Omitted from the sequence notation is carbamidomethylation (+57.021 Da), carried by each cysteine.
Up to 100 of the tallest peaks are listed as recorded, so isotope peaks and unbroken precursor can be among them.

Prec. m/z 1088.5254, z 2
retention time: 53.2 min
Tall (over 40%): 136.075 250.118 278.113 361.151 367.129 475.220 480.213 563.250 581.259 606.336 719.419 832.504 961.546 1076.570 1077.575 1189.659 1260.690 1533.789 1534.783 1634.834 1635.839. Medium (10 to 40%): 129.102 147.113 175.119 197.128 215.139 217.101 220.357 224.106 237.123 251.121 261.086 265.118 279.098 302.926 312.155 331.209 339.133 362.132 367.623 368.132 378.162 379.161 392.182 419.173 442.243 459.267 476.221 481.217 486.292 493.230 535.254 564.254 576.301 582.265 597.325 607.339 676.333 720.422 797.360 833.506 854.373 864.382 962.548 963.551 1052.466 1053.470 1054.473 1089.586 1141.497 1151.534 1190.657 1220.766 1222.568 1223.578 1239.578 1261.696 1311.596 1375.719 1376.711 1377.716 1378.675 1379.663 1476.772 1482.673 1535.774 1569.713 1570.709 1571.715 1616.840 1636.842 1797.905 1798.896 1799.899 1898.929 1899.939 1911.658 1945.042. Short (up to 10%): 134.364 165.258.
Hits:
1. NYTYTGTDAIDEIIFQK[+27.9949]R [possible]
2. NYTYTGTDAIDEILFQK[+27.9949]R [possible]
Fragment matches under the best match: 1634.83 = y14 | 1533.79 = y13 | 1076.57 = y8 | 361.15 = b3-H2O | 278.11 = b2 | 606.34 = y4 | 961.55 = y7 | 1260.69 = y10 | 250.12 = a2 | 1635.84 = y14 M+1 | 1534.78 = y13 M+1 | 136.08 = Imm-Y | 1077.58 = y8 M+1 | 1189.66 = y9 | 719.42 = y5 | 832.50 = y6 | 1261.70 = y10 M+1 | 459.27 = y3 | 1190.66 = y9 M+1 | 1376.71 = y11 M+1 | 379.16 = b3 | 1375.72 = y11 | 1476.77 = y12 | 1535.77 = y13 M+2 | 265.12 = internal YT | 962.55 = y7 M+1 | 1636.84 = y14 M+2 | 833.51 = y6 M+1 | 1797.91 = y15 | 331.21 = y2 | 1798.90 = y15 M+1 | 720.42 = y5 M+1 | 607.34 = y4 M+1 | 1616.84 = y14-H2O | 1377.72 = y11 M+2 | 963.55 = y7 M+2 | 1799.90 = y15 M+2 | 261.09 = b2-NH3 | 362.13 = b3-NH3 | 237.12 = internal YT-CO | 251.12 = a2 M+1 | 175.12 = y1 | 442.24 = y3-NH3

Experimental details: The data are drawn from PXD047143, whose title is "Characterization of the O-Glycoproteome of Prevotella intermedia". Material from Prevotella intermedia ATCC 25611 = DSM 20706 was analysed. Sample conditions: strain: ATCC 25611. Proteolytic enzyme: trypsin. Analysis was carried out on Orbitrap Fusion Lumos.